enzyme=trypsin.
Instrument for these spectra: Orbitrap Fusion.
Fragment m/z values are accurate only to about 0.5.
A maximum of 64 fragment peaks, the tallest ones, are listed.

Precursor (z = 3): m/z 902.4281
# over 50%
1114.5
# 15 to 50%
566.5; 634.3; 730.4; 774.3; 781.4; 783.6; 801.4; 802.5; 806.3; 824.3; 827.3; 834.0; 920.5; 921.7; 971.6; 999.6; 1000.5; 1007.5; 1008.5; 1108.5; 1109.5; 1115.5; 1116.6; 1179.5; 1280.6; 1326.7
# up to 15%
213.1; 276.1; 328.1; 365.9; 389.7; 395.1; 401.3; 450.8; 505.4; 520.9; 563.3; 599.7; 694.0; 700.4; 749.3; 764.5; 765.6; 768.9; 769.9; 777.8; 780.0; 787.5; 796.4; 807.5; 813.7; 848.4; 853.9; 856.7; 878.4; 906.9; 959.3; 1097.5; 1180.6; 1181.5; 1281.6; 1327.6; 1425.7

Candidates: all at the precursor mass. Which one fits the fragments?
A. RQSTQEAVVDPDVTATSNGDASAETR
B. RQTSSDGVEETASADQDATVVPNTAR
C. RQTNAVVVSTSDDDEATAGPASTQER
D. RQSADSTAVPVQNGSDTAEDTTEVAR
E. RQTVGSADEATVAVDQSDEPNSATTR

A (RQSTQEAVVDPDVTATSNGDASAETR).

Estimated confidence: 0.99
Annotated peaks:
276.1,y2
365.9,b6^2
401.3,b7^2
450.8,b8^2
563.3,y5
634.3,y6
730.4,b6
749.3,y7
787.5,y16-H2O^2
796.4,y16^2
801.4,b7
806.3,y8
853.9,y17^2
920.5,y9
971.6,a9
999.6,b9
1000.5,b9 iso1
1007.5,y10
1008.5,y10 iso1
1097.5,b10-NH3
1108.5,y11
1109.5,y11 iso1
1114.5,b10
1179.5,y12
1180.6,y12 iso1
1280.6,y13
1281.6,y13 iso1
1326.7,b12
1327.6,b12 iso1
1425.7,b13